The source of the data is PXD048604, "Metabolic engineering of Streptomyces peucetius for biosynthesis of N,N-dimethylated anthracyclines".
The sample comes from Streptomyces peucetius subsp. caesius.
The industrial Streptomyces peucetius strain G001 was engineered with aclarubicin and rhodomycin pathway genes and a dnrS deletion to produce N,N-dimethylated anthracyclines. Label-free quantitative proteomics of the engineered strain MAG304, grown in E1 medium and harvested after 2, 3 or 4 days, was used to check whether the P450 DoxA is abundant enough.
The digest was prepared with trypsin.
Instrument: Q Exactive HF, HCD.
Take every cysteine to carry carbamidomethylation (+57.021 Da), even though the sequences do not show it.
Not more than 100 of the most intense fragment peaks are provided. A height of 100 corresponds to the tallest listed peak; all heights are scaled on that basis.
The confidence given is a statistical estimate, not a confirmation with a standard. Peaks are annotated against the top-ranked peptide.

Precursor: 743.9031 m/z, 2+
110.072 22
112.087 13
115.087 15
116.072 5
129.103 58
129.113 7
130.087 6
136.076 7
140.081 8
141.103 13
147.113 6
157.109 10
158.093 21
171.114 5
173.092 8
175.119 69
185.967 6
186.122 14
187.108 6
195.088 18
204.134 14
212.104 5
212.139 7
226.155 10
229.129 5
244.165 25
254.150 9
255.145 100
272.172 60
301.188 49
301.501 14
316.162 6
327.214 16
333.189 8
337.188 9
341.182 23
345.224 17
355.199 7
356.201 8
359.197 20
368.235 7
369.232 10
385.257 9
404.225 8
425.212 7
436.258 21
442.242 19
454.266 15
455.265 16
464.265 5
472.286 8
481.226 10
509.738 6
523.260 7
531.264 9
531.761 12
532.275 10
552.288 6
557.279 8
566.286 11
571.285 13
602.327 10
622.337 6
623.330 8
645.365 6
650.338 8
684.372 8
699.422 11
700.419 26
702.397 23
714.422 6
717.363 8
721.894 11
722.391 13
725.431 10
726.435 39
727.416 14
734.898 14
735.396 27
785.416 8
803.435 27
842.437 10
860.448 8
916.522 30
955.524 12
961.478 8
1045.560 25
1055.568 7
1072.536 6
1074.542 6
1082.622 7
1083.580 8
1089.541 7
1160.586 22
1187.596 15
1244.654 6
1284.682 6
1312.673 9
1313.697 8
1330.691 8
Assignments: y_1 at 175.119; y_3 at 333.189; y_4 at 404.225; y_6 at 645.365; y_7 at 702.397; y_8 at 803.435; y_9 at 916.522; y_10 at 1045.560; y_11 at 1160.586; b_2 at 171.114; b_3 at 327.214; b_4 at 442.242; b_5 at 571.285; b_6 at 684.372; b_7 at 785.416; b_8 at 842.437; b_9 at 955.524; b_10 at 1083.580; b_13 at 1312.673; y_1-H2O at 157.109; y_1-NH3 at 158.093; y_2-NH3 at 229.129; y_3-NH3 at 316.162; y_12-NH3++ at 650.338; b_4-NH3 at 425.212; prec-H2O++ at 734.898; prec-NH3++ at 735.396; immonium R-NH3 at 112.087; immonium R at 129.113
Call: LGRDELTGLQASAR
Confidence in the match: 99%
Modifications: none
Theoretical neutral mass: 1485.7900 Da
Share of listed intensity explained: 31%
Backbone bonds with an ion: 11 of 13
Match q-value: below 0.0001
From protein: PhzF family phenazine biosynthesis protein (OGH68_05525, A0ABY6I4Q1)
Order not fixed by the main ion series: L1-G2, S12-A13